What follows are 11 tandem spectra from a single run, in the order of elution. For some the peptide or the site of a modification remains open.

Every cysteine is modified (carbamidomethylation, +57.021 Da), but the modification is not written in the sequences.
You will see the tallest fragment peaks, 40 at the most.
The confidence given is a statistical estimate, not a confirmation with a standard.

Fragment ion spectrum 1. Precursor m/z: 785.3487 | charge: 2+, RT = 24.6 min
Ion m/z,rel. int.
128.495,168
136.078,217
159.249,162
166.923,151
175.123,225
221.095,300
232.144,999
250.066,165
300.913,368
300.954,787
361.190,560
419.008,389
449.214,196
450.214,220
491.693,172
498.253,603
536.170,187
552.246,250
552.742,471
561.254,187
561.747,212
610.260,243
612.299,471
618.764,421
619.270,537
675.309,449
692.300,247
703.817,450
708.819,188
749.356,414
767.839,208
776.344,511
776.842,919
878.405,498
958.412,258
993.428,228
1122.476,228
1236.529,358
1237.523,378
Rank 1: YGIDQDEHNHEGR, 99%
Matched intensity: 73%
Taxon: Brochothrix thermosphacta
What each peak is:
  232.144 y(2)
  776.842 parent-NH3^2+
  498.253 y(4)
  361.190 y(3)
  619.270 y(10)^2+ 13C
  776.344 parent-H2O^2+
  878.405 y(7)
  552.742 y(9)-NH3^2+
  612.299 y(5)
  703.817 y(12)^2+
  675.309 y(11)^2+
  618.764 y(10)^2+
  749.356 y(6)
  1237.523 y(10) 13C
  1236.529 y(10)
  221.095 b(2)
  958.412 b(8)
  552.246 y(9)-H2O^2+
  692.300 b(6)
  993.428 y(8)
  175.123 y(1)
  136.078 imm(Y)
  449.214 b(4)
  561.254 y(9)^2+

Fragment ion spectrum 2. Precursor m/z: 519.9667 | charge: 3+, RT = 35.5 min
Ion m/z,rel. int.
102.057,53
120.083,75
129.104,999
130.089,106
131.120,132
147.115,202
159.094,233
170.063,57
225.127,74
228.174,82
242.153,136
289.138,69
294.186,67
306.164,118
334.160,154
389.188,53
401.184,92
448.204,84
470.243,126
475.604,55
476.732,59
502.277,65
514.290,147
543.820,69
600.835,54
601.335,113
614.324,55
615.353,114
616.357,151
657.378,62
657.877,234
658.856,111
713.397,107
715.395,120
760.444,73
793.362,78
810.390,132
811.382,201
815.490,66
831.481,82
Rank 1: KLENELASIRQEK, 99%
Matched intensity: 39%
What each peak is:
  129.104 y(1)-H2O
  147.115 y(1)
  514.290 parent-NH3^3+
  715.395 y(12)^2+
  658.856 y(11)^2+
  130.089 y(1)-NH3
  831.481 y(7)
  760.444 y(6)
  614.324 b(5)
  102.057 imm(E)

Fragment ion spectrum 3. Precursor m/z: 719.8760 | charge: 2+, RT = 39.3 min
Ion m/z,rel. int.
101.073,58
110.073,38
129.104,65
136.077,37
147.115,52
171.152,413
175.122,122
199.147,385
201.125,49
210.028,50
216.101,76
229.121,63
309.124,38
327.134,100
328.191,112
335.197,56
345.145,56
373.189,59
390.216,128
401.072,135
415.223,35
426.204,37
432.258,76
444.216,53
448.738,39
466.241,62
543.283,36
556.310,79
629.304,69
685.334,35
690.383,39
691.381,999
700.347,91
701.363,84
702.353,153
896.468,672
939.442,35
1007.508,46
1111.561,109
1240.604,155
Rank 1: VVESQPVAYMSTK, 99%
Matched intensity: 58%
Taxon: Brochothrix thermosphacta
What each peak is:
  896.468 y(8)
  171.152 a(2)
  199.147 b(2)
  1240.604 y(11)
  328.191 b(3)
  1111.561 y(10)
  327.134 int. ESQ-H2O
  700.347 y(6)
  216.101 int. SQ
  629.304 y(5)
  129.104 y(1)-H2O
  229.121 int. VE
  466.241 y(4)
  101.073 imm(Q)
  335.197 y(3)
  345.145 int. ESQ
  444.216 int. VESQ
  147.115 y(1)
  201.125 int. VE-CO
  1007.508 y(9)-NH3
  448.738 y(8)^2+
  136.077 imm(Y)
  543.283 b(5)
  415.223 b(4)

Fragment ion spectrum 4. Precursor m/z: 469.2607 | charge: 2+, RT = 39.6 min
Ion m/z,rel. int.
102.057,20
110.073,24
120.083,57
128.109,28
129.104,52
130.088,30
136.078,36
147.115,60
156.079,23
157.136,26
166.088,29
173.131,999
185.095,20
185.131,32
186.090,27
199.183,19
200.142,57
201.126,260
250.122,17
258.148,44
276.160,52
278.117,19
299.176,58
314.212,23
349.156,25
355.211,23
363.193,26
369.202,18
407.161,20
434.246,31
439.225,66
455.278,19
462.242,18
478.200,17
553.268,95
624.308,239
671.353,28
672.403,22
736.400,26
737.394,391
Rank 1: SLLANYEK, 99%
Matched intensity: 86%
Taxon: Brochothrix thermosphacta
What each peak is:
  173.131 a(2)
  737.394 y(6)
  201.126 b(2)
  624.308 y(5)
  553.268 y(4)
  439.225 y(3)
  147.115 y(1)
  299.176 int. LAN
  129.104 y(1)-H2O
  276.160 y(2)
  258.148 y(2)-H2O
  136.078 imm(Y)
  185.131 int. LA
  130.088 y(1)-NH3
  186.090 int. AN
  157.136 int. LA-CO
  349.156 int. ANY
  314.212 b(3)
  407.161 int. NYE
  102.057 imm(E)
  278.117 int. NY
  369.202 y(6)^2+
  462.242 int. LANY
  250.122 int. NY-CO
  478.200 int. ANYE

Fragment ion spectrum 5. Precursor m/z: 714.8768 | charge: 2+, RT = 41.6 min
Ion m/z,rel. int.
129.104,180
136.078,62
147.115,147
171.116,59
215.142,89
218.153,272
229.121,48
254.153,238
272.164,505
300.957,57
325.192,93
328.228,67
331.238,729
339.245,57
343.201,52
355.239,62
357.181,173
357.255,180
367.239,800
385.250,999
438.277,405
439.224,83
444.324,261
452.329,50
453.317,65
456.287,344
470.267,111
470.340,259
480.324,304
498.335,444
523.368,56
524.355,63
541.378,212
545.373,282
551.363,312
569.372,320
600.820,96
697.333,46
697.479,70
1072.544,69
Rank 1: LDKDEYLIYEK, 90%
Matched intensity: 5%
Taxon: Brochothrix thermosphacta
What each peak is:
  147.115 y(1)
  600.820 y(9)^2+
  439.224 y(3)
  136.078 imm(Y)
  229.121 b(2)

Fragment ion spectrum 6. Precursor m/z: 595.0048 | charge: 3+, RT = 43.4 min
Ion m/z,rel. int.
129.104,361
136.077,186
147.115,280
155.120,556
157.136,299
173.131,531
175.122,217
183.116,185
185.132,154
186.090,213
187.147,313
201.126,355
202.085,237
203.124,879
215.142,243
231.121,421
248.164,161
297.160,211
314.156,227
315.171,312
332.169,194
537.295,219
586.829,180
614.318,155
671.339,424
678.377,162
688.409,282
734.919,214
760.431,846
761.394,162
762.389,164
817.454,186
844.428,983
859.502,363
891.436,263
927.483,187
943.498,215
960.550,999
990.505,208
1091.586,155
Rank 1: NSIIGVQKVPLEDTNR, 90%
Matched intensity: 20%
Taxon: Brochothrix thermosphacta
What each peak is:
  844.428 y(7)
  315.171 b(3)
  202.085 b(2)
  175.122 y(1)
  943.498 y(8)
  734.919 y(13)^2+
  297.160 b(3)-H2O
  678.377 y(12)^2+
Probably co-isolated: VMTVGDTQLVK [z=2] - y(1) 147.115, b(2) 231.121, b(3) 332.169, y(7) 760.431, y(8) 859.502, y(9) 960.550, y(10) 1091.586

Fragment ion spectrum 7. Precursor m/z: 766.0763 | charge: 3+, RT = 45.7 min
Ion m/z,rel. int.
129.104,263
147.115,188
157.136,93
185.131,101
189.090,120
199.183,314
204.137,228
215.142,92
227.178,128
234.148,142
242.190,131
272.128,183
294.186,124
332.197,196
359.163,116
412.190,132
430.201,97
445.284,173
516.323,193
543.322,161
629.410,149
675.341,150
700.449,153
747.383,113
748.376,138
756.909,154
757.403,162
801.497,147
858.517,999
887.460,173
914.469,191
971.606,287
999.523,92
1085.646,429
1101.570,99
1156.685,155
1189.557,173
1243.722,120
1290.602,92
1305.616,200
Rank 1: IANGLDENASAGPLIREDAIEK, 60%; alternatively another sequence or form, 40%
What each peak is:
  914.469 y(17)^2+
  147.115 y(1)
  185.131 b(2)
  157.136 a(2)
  999.523 y(19)^2+

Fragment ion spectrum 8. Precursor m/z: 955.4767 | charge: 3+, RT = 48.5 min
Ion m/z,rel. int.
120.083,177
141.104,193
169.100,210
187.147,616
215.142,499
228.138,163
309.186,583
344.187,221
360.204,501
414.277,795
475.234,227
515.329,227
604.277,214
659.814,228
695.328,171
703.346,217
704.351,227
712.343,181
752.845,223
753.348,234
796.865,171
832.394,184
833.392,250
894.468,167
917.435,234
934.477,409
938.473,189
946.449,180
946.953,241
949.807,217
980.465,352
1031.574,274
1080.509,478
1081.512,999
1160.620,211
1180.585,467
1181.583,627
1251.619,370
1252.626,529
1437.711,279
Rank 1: APFGGGVHTPEMHADSLEGLM(+15.99)AQTPGLK, 90%
Matched intensity: 30%
Taxon: Brochothrix thermosphacta
What each peak is:
  414.277 y(4)
  1180.585 y(22)-H2O^2+
  1031.574 y(10)
  753.348 b(15)^2+ 13C
  917.435 b(18)^2+
  659.814 b(13)^2+
  515.329 y(5)
  752.845 b(15)^2+
  949.807 parent-NH3^3+
  1160.620 y(11)
  169.100 b(2)
  141.104 a(2)
  120.083 imm(F)
  695.328 b(14)^2+
Probably co-isolated: TLEEGQAVTFEVEDGQR [z=2] - b(2) 215.142, b(3) 344.187, y(3) 360.204, y(4) 475.234, y(5) 604.277, y(6) 703.346, y(7) 832.394, y(9) 1080.509

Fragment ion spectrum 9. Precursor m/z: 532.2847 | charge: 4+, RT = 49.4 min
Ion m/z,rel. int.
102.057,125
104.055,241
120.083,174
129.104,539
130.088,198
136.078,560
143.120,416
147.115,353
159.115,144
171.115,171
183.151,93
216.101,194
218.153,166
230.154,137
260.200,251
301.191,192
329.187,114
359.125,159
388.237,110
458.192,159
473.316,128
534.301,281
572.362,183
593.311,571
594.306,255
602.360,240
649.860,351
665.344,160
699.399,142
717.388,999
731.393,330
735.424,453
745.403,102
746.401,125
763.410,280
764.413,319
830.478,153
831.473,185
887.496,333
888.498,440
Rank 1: KYEIMYIVRPDIEEEAK, 90%
Matched intensity: 32%
Taxon: Brochothrix thermosphacta
What each peak is:
  136.078 imm(Y)
  129.104 y(1)-H2O
  147.115 y(1)
  649.860 y(11)^2+
  731.393 y(12)^2+
  534.301 b(4)
  104.055 imm(M)
  130.088 y(1)-NH3
  218.153 y(2)
  665.344 b(5)
  102.057 imm(E)
  329.187 y(3)-H2O
Probably co-isolated: TKFSELGLDENVLK [z=3] - b(2) 230.154, y(2) 260.200, y(4) 473.316, y(5) 602.360, y(6) 717.388, b(7) 763.410, y(7) 830.478, y(8) 887.496

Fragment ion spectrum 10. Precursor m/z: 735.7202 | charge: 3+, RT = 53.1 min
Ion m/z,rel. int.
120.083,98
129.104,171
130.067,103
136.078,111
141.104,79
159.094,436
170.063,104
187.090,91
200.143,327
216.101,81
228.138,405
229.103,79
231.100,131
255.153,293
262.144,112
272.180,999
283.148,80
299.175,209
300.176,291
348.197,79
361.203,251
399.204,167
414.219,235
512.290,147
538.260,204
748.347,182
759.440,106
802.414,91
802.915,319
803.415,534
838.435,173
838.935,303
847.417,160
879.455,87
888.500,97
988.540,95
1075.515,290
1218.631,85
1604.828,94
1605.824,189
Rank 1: LKEGM(+15.99)VITIEPMVNTGDWR, 90%
Matched intensity: 20%
Taxon: Brochothrix thermosphacta
What each peak is:
  159.094 imm(W)
  1075.515 y(9)
  361.203 y(2)
  538.260 y(9)^2+
  748.347 y(6)
  847.417 y(7)
  888.500 b(8)

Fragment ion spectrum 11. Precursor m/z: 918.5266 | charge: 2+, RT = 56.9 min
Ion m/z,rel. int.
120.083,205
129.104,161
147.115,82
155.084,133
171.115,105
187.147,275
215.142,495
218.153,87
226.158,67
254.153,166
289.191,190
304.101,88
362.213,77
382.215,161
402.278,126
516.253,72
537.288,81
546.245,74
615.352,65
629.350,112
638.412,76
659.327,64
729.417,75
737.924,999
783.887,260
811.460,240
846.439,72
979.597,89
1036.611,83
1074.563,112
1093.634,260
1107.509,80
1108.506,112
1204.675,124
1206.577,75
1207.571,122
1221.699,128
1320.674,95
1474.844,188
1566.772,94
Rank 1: TLFPGVQGGPLMHVIAAK, 99%
Matched intensity: 72%
Taxon: Brochothrix thermosphacta
What each peak is:
  737.924 y(15)^2+
  215.142 b(2)
  187.147 a(2)
  1093.634 y(11)
  811.460 y(16)^2+
  120.083 imm(F)
  289.191 y(3)
  1474.844 y(15)
  254.153 int. PGV
  382.215 int. PGVQ
  129.104 y(1)-H2O
  155.084 int. PG
  1221.699 y(12)
  402.278 y(4)
  1204.675 y(12)-NH3
  979.597 y(9)
  218.153 y(2)
  1036.611 y(10)
  147.115 y(1)
  362.213 b(3)
  638.412 y(6)
  729.417 y(15)-NH3^2+
Probably co-isolated: GMDIVIVTTANTDEEAR [z=2] - b(3) 304.101, b(5) 516.253, y(10) 1107.509, y(11) 1206.577

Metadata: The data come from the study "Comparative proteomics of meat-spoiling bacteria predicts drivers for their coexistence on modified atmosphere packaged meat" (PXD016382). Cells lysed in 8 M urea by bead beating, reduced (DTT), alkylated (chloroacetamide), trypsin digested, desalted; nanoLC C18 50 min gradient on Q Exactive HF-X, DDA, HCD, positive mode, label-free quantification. Recorded for this sample: material: bacterial cells; medium: meat simulation medium; time: exponential growth phase. The peptides come from proteins digested with trypsin. Mass spectrometer Q Exactive HF-X, fragmentation HCD.